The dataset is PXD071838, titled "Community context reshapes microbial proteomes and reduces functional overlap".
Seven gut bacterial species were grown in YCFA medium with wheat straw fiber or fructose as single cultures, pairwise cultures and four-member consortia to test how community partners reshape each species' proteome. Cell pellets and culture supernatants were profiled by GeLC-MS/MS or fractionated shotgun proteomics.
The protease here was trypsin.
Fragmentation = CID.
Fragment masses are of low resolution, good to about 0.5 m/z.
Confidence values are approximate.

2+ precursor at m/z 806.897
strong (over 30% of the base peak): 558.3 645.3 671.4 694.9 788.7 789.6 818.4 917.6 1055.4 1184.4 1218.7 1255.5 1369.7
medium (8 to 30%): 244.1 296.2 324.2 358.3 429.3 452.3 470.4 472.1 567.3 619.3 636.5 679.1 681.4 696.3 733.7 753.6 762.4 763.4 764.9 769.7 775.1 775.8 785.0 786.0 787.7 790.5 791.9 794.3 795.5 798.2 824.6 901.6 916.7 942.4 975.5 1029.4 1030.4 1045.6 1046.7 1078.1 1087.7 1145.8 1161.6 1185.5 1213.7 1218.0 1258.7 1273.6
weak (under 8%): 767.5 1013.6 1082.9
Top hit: (pyro)-QLVAGDEVM(ox)IEANPK (prob. 99%)
Formula: C69H113N17O25S | Monoisotopic mass: 1611.7814 Da | Bond coverage: 12 of 14 | Protein: DNA-directed RNA polymerase subunit omega (rpoZ, A0A1M5X433) | Position in protein: 41-55 | Measured neutral mass: 1611.779 Da
Ion assignments: y_2+ = 244.1, a_3+ = 296.2, b_3+ = 324.2, y_3+ = 358.3, y_4+ = 429.3, b_5+ = 452.3, y_5+ = 558.3, b_6+ = 567.3, y_12++ = 645.3, y_6+ = 671.4, y_13++ = 694.9, b_7+ = 696.3, a_8+ = 767.5, b_8+ = 795.5, prec-H2O++ = 798.2, y_7+ = 818.4, y_8+ = 917.6, b_9+ = 942.4, y_9-NH3+ = 1029.4, y_9+ = 1046.7, b_10+ = 1055.4, y_10+ = 1161.6, b_11+ = 1184.4, b_11+ 13C = 1185.5, y_11+ = 1218.7, b_12+ = 1255.5, b_13+ = 1369.7